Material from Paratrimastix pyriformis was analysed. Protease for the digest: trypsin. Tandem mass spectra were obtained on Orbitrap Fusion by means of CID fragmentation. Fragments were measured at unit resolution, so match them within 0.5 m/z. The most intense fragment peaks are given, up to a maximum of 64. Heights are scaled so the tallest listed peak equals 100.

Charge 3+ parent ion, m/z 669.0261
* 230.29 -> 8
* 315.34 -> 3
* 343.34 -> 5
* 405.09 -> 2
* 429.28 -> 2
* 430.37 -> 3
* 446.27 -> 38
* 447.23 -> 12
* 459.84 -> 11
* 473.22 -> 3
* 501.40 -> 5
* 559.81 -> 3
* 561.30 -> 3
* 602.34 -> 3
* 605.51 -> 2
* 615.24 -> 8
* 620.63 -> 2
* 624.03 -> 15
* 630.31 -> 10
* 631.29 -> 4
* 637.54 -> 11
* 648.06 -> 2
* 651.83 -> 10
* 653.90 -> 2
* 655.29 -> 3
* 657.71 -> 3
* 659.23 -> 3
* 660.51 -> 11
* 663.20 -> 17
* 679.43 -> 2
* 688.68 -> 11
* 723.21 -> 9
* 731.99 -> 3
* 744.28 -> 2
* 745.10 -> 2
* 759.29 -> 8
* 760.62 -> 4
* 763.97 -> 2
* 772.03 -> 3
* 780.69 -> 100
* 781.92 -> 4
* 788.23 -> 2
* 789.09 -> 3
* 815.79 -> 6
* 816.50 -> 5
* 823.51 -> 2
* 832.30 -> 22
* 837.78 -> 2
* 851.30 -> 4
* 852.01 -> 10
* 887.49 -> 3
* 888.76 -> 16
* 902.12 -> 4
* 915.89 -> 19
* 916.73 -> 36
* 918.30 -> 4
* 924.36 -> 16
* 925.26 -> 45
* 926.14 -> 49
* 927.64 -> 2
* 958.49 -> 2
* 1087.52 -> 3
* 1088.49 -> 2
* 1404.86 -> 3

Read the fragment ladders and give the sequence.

Neutral mass 2004.056 Da (precursor m/z 669.0261, 3+).

y ions, from the C-terminus, starting at water plus a proton (19.018):
y ion 446.27: +427.25 = an unread stretch
y ion 561.30: +115.03 = D
y ion 918.30: +357.00 = K(+229.16)
Beyond the last y ion, up to the whole peptide (MH+): 1086.76 = an unread stretch

Beginning at a proton (1.007), read the b ions from the N-terminus:
b1 343.34: +342.33 = L/I with the terminal +229.16
b2 430.37: +87.03 = S
b3 501.40: +71.03 = A
b4 630.31: +128.91 = E
b5 759.29: +128.98 = E
b6 887.49: +128.20 = Q
b7 958.49: +71.00 = A
b8 1087.52: +129.03 = E

Putting the steps together: [+229.1629]-LSAEEQAEK[+229.1629]D<427.25>. This is not a full sequence. L is written for L/I.

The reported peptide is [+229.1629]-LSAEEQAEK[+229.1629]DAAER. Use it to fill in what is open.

427.25: AAER, 427.218 by calculation
The peptide's calculated mass is 2004.053 Da.

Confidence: firm
Labelled peaks:
y4+ 446.27
y5+ 561.30
y6+ 918.30
y6++ 459.84
y8++ 559.81
y9++ 624.03
y10++ 688.68
y13++ 832.30
b1+ 343.34
b2+ 430.37
b3+ 501.40
b4+ 630.31
b5+ 759.29
b6+ 887.49
b7+ 958.49
b8+ 1087.52
b9++ 723.21
b10++ 780.69
b11++ 815.79
b12++ 851.30
b13++ 915.89
y4-NH3+ 429.28
a1+ 315.34
a3+ 473.22
a4+ 602.34
y9-NH3++ or y9-H2O++ 615.24
p-H2O+++ 663.20
y4+ 13C 447.23
b4+ 13C 631.29